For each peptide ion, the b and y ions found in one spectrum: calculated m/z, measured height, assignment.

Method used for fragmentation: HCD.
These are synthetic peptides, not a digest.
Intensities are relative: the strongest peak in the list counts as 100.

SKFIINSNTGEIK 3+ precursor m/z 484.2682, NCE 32
MZ 147.113 INT 46 y_1+
MZ 216.134 INT 42 b_2+
MZ 260.197 INT 49 y_2+
MZ 274.158 INT 2 y_5++
MZ 352.211 INT 3 b_6++
MZ 363.203 INT 32 b_3+
MZ 446.261 INT 56 y_4+
MZ 476.287 INT 100 b_4+
MZ 547.309 INT 61 y_5+
MZ 589.371 INT 32 b_5+
MZ 652.846 INT 1 b_12++
MZ 661.352 INT 34 y_6+
MZ 682.383 INT 2 y_12++
MZ 703.414 INT 9 b_6+
MZ 748.384 INT 46 y_7+
MZ 790.446 INT 5 b_7+
MZ 862.427 INT 31 y_8+
MZ 904.489 INT 3 b_8+
MZ 975.511 INT 4 y_9+

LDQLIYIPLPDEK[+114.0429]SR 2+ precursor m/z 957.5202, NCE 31
MZ 229.118 INT 2 b_2+
MZ 357.177 INT 29 b_3+
MZ 470.261 INT 20 b_4+
MZ 504.289 INT 1 y_3+
MZ 583.345 INT 8 b_5+
MZ 633.331 INT 15 y_4+
MZ 746.408 INT 12 b_6+
MZ 845.411 INT 8 y_6+
MZ 859.492 INT 3 b_7+
MZ 1055.548 INT 100 y_8+
MZ 1168.632 INT 17 y_9+
MZ 1331.695 INT 27 y_10+
MZ 1444.779 INT 6 y_11+

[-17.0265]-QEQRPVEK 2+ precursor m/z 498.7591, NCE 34
MZ 147.113 INT 66 y_1+
MZ 241.082 INT 11 b_2+
MZ 263.124 INT 9 b_4++
MZ 276.155 INT 29 y_2+
MZ 311.651 INT 3 b_5++
MZ 369.140 INT 13 b_3+
MZ 375.224 INT 5 y_3+
MZ 378.722 INT 19 y_6++
MZ 472.277 INT 24 y_4+
MZ 525.242 INT 61 b_4+
MZ 622.294 INT 6 b_5+
MZ 628.378 INT 11 y_5+
MZ 721.363 INT 74 b_6+
MZ 756.436 INT 4 y_6+
MZ 850.405 INT 100 b_7+

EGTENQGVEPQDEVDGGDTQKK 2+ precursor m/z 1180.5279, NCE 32
MZ 275.208 INT 7 y_2+
MZ 504.314 INT 15 y_4+
MZ 659.263 INT 8 b_6+
MZ 676.362 INT 7 y_6+
MZ 716.285 INT 7 b_7+
MZ 733.384 INT 50 y_7+
MZ 815.353 INT 10 b_8+
MZ 848.411 INT 26 y_8+
MZ 944.396 INT 12 b_9+
MZ 1076.522 INT 13 y_10+
MZ 1191.549 INT 14 y_11+
MZ 1416.660 INT 100 y_13+
MZ 1545.703 INT 42 y_14+
MZ 1644.771 INT 8 y_15+
MZ 1701.793 INT 19 y_16+

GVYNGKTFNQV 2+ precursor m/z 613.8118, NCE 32
MZ 118.086 INT 21 y_1+
MZ 157.097 INT 73 b_2+
MZ 246.145 INT 30 y_2+
MZ 320.160 INT 32 b_3+
MZ 360.188 INT 16 y_3+
MZ 491.225 INT 15 b_5+
MZ 507.256 INT 5 y_4+
MZ 555.272 INT 10 b_10++
MZ 608.304 INT 10 y_5+
MZ 619.320 INT 14 b_6+
MZ 720.367 INT 18 b_7+
MZ 736.399 INT 19 y_6+
MZ 793.420 INT 100 y_7+
MZ 867.436 INT 18 b_8+
MZ 907.463 INT 98 y_8+
MZ 981.479 INT 26 b_9+
MZ 1070.526 INT 52 y_9+
MZ 1109.537 INT 4 b_10+

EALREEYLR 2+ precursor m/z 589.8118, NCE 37
MZ 175.119 INT 100 y_1+
MZ 201.087 INT 27 b_2+
MZ 288.203 INT 10 y_2+
MZ 314.171 INT 2 b_3+
MZ 433.230 INT 5 y_6++
MZ 451.266 INT 32 y_3+
MZ 470.272 INT 10 b_4+
MZ 489.772 INT 7 y_7++
MZ 525.291 INT 51 y_8++
MZ 580.309 INT 31 y_4+
MZ 599.315 INT 11 b_5+
MZ 709.352 INT 60 y_5+
MZ 728.357 INT 52 b_6+
MZ 891.421 INT 49 b_7+
MZ 1004.505 INT 21 b_8+

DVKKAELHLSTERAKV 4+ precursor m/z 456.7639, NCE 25
MZ 118.086 INT 11 y_1+
MZ 215.103 INT 8 b_2+
MZ 237.163 INT 2 y_4++
MZ 347.533 INT 16 y_9+++
MZ 385.228 INT 58 y_10+++
MZ 395.725 INT 8 y_7++
MZ 451.245 INT 6 b_12+++
MZ 451.921 INT 10 y_12+++
MZ 452.267 INT 94 y_8++
MZ 461.261 INT 29 b_8++
MZ 494.619 INT 33 y_13+++
MZ 517.803 INT 7 b_9++
MZ 520.796 INT 16 y_9++
MZ 537.318 INT 100 y_14+++
MZ 569.656 INT 30 b_15+++
MZ 570.340 INT 14 y_15+++
MZ 577.338 INT 7 y_10++
MZ 671.372 INT 14 b_6+
MZ 677.378 INT 7 y_12++
MZ 741.425 INT 8 y_13++
MZ 790.442 INT 5 y_7+

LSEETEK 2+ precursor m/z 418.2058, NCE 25
MZ 147.113 INT 6 y_1+
MZ 201.123 INT 16 b_2+
MZ 276.155 INT 2 y_2+
MZ 361.664 INT 2 y_6++
MZ 377.203 INT 6 y_3+
MZ 506.246 INT 8 y_4+
MZ 635.288 INT 42 y_5+
MZ 722.320 INT 100 y_6+

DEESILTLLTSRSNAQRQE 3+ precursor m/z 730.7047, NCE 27
MZ 148.060 INT 13 y_1+
MZ 245.077 INT 37 b_2+
MZ 374.119 INT 15 b_3+
MZ 461.151 INT 13 b_4+
MZ 494.750 INT 2 y_8++
MZ 538.266 INT 24 y_9++
MZ 574.235 INT 4 b_5+
MZ 588.789 INT 22 y_10++
MZ 645.331 INT 20 y_11++
MZ 701.873 INT 20 y_12++
MZ 752.397 INT 57 y_13++
MZ 808.939 INT 100 y_14++
MZ 865.481 INT 28 y_15++
MZ 908.997 INT 43 y_16++
MZ 973.519 INT 33 y_17++
MZ 1202.615 INT 7 b_11+

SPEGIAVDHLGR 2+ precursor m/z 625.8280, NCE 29
MZ 175.119 INT 9 y_1+
MZ 185.092 INT 39 b_2+
MZ 232.140 INT 15 y_2+
MZ 314.135 INT 25 b_3+
MZ 345.224 INT 21 y_3+
MZ 348.693 INT 2 y_6++
MZ 371.156 INT 41 b_4+
MZ 384.212 INT 7 y_7++
MZ 440.754 INT 4 y_8++
MZ 469.264 INT 22 y_9++
MZ 482.283 INT 41 y_4+
MZ 484.240 INT 36 b_5+
MZ 510.261 INT 2 b_10++
MZ 533.786 INT 23 y_10++
MZ 538.772 INT 1 b_11++
MZ 555.277 INT 17 b_6+
MZ 582.312 INT 63 y_11++
MZ 597.310 INT 41 y_5+
MZ 654.346 INT 7 b_7+
MZ 696.379 INT 39 y_6+
MZ 767.416 INT 100 y_7+
MZ 769.373 INT 5 b_8+
MZ 880.500 INT 13 y_8+
MZ 906.432 INT 3 b_9+
MZ 937.521 INT 40 y_9+
MZ 1019.516 INT 3 b_10+
MZ 1066.564 INT 21 y_10+
MZ 1076.537 INT 2 b_11+

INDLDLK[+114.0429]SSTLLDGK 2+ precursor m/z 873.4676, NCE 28
MZ 147.113 INT 17 y_1+
MZ 204.134 INT 35 y_2+
MZ 228.134 INT 22 b_2+
MZ 319.161 INT 47 y_3+
MZ 343.161 INT 76 b_3+
MZ 432.245 INT 25 y_4+
MZ 456.245 INT 11 b_4+
MZ 545.329 INT 16 y_5+
MZ 571.272 INT 34 b_5+
MZ 646.377 INT 12 y_6+
MZ 684.356 INT 12 b_6+
MZ 702.391 INT 17 y_12++
MZ 733.409 INT 21 y_7+
MZ 759.904 INT 35 y_13++
MZ 816.926 INT 48 y_14++
MZ 820.441 INT 100 y_8+
MZ 926.494 INT 30 b_7+
MZ 1062.579 INT 61 y_9+
MZ 1175.663 INT 39 y_10+
MZ 1201.606 INT 11 b_10+
MZ 1290.690 INT 69 y_11+
MZ 1403.774 INT 18 y_12+
MZ 1518.801 INT 17 y_13+

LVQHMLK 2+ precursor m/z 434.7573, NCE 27
MZ 147.113 INT 23 y_1+
MZ 213.160 INT 31 b_2+
MZ 260.197 INT 9 y_2+
MZ 328.681 INT 8 y_5++
MZ 341.218 INT 5 b_3+
MZ 378.215 INT 29 y_6++
MZ 391.237 INT 13 y_3+
MZ 478.277 INT 7 b_4+
MZ 528.296 INT 31 y_4+
MZ 609.318 INT 19 b_5+
MZ 656.355 INT 100 y_5+
MZ 722.402 INT 12 b_6+
MZ 755.423 INT 45 y_6+